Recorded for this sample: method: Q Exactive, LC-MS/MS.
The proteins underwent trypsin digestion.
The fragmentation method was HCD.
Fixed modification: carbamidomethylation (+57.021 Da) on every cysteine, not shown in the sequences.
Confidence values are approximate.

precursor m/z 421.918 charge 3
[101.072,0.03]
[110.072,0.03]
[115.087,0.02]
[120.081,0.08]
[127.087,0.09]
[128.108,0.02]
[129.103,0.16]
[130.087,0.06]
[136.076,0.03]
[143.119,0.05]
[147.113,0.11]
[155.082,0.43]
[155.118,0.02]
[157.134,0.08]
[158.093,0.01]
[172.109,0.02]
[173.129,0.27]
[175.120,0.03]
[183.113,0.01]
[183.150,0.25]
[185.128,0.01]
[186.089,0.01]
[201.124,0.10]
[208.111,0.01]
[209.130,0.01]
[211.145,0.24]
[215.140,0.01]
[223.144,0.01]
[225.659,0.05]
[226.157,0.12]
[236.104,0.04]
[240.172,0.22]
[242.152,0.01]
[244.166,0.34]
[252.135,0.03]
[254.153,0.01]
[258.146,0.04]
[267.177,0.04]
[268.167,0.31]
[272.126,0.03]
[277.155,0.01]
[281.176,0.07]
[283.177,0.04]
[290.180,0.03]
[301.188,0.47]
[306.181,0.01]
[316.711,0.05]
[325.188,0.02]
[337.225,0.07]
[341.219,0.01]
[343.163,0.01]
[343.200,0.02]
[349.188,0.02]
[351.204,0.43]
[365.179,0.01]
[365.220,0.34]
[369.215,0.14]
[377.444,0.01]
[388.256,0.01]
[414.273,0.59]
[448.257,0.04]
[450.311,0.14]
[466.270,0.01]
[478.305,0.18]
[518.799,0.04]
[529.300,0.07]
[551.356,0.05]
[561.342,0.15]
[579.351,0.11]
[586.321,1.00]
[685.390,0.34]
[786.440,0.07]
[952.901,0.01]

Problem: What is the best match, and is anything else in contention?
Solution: PLPGITVGDIGPK
Reliability: almost certain, 99%

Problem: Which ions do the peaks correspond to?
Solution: {"int(PG-CO)": 127.087, "y(1)-H2O": 129.103, "y(1)-NH3": 130.087, "y(1)": 147.113, "int(PG)": 155.082, "int(TV-CO)": 173.129, "int(TV-H2O)": 183.113, "a(2)": 183.150, "int(TV)": 201.124, "b(2)": 211.145, "int(IT)": 215.140, "y(2)-H2O": 226.157, "y(2)": 244.166, "int(TVG)": 258.146, "int(LPG)": 268.167, "int(VGD)": 272.126, "y(3)-H2O": 283.177, "y(3)": 301.188, "a(4)": 337.225, "int(GDIG)": 343.163, "y(7)^2+": 343.200, "b(4)": 365.220, "int(PGIT)": 369.215, "y(4)": 414.273, "a(5)": 450.311, "b(5)": 478.305, "y(5)": 529.300, "a(6)": 551.356, "b(6)-H2O": 561.342, "b(6)": 579.351, "y(6)": 586.321, "y(7)": 685.390, "y(8)": 786.440}

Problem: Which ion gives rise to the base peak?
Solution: m/z 586.321 corresponds to y(6), i.e. the last 6 residues (GDIGPK), charge 1+.